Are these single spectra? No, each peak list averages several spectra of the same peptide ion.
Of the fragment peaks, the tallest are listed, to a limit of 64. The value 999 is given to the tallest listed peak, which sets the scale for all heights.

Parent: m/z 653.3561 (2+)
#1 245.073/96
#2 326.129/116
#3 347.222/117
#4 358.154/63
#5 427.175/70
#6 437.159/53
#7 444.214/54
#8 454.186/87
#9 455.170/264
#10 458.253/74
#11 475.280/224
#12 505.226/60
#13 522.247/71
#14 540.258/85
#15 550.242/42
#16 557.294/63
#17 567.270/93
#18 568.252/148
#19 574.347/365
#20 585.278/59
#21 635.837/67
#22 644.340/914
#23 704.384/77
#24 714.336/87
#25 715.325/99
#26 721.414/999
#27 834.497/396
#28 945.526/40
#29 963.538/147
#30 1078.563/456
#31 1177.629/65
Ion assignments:
347.222,y3
475.280,y4
574.347,y5
721.414,y6
834.497,y7
963.538,y8
1078.563,y9
1177.629,y10
585.278,b5
458.253,y4-NH3
704.384,y6-NH3
945.526,y8-H2O
326.129,b3-NH3
454.186,b4-H2O
455.170,b4-NH3
567.270,b5-H2O
568.252,b5-NH3
714.336,b6-H2O
715.325,b6-NH3
644.340,p-H2O 2+
245.073,internal DE
358.154,internal DEI
505.226,internal DEIF
Interpretation: QVDEIFVQSIK (0.99)
Modified residues: none
Monoisotopic mass: 1304.6976 Da
Backbone bonds with an ion: 8 of 10
Order not fixed by the main ion series: S9-K11

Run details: Species of origin: Zea mays. Fragmentation mode: CID.